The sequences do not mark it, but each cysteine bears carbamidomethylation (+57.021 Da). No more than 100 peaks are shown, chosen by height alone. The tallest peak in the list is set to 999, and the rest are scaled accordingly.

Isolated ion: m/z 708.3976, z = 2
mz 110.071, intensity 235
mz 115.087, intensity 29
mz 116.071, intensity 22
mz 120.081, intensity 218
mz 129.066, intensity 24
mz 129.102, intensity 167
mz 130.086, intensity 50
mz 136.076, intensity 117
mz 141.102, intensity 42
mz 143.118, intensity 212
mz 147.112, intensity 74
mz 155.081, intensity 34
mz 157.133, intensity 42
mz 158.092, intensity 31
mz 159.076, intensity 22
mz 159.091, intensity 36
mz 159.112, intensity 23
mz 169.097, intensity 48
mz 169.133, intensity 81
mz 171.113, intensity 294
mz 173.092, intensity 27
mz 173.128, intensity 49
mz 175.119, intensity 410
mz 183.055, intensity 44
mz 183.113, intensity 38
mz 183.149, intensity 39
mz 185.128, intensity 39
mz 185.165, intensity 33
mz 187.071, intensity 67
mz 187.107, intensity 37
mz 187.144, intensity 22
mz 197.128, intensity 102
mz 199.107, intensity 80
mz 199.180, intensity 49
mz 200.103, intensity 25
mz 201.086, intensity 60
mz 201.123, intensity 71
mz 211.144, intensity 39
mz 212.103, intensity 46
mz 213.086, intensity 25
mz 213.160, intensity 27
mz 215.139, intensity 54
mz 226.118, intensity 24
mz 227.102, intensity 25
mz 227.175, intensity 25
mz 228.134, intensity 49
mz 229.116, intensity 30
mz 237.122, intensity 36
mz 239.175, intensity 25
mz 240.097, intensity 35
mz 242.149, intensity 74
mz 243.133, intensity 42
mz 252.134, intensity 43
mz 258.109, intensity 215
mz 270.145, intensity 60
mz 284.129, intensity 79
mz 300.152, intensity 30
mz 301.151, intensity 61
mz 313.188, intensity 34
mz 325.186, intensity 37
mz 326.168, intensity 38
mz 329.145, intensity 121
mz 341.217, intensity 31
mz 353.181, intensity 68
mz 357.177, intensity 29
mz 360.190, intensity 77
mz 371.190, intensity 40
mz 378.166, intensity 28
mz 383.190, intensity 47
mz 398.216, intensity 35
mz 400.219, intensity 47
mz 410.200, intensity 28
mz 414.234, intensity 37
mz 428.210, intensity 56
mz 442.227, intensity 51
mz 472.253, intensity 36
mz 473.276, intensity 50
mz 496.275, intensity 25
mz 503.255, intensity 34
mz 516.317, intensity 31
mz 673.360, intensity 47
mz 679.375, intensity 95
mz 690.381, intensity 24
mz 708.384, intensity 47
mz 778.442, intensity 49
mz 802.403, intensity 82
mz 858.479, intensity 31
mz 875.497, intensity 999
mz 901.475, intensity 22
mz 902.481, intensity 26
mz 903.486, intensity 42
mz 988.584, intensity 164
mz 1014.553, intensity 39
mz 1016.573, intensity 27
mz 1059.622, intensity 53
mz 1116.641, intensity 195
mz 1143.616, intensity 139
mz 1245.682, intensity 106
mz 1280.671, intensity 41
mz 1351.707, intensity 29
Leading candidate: VAEGALPVYLLDR
Probability: 0.99
PTMs: none | Calculated monoisotopic mass: 1414.7820 Da | Intensity explained: 59% | Backbone bonds with an ion: 9 of 12 | Precursor neutral mass: 1414.781 Da | Order not shown by the fragments: V1-A2, L10-D12
What each peak is: 129.07 = int. GA, 136.08 = imm(Y), 143.12 = a2, 157.13 = int. AL-CO, 158.09 = y1-NH3, 159.08 = int. EG-CO, 169.13 = int. PV-CO, 171.11 = b2, 173.09 = int. AE-CO, 175.12 = y1, 183.15 = int. LP-CO, 185.13 = int. AL, 187.07 = int. EG, 197.13 = int. PV, 199.18 = int. LL-CO, 201.09 = int. AE, 201.12 = int. LD-CO, 211.14 = int. LP, 227.18 = int. LL, 229.12 = int. LD, 240.10 = int. AEG-H2O, 242.15 = int. GAL, 258.11 = int. AEG, 300.15 = b3, 329.15 = int. AEGA, 357.18 = b4, 360.19 = int. PVY, 371.19 = int. EGAL, 400.22 = a5, 410.20 = b5-H2O, 428.21 = b5, 473.28 = int. LPVY, 516.32 = y4, 679.38 = y5, 778.44 = y6, 858.48 = y7-NH3, 875.50 = y7, 988.58 = y8, 1059.62 = y9, 1116.64 = y10, 1245.68 = y11

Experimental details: Species in the dataset: Spodoptera frugiperda and Trichoplusia ni. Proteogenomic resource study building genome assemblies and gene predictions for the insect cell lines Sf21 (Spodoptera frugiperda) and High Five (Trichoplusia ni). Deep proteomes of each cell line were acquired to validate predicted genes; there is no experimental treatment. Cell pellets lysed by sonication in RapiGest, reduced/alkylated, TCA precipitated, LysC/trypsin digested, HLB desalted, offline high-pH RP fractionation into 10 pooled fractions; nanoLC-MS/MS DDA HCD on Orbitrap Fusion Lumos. Proteins were cut into peptides with trypsin. Processing: isotope clusters collapsed and converted to charge 1; other peaks left as measured.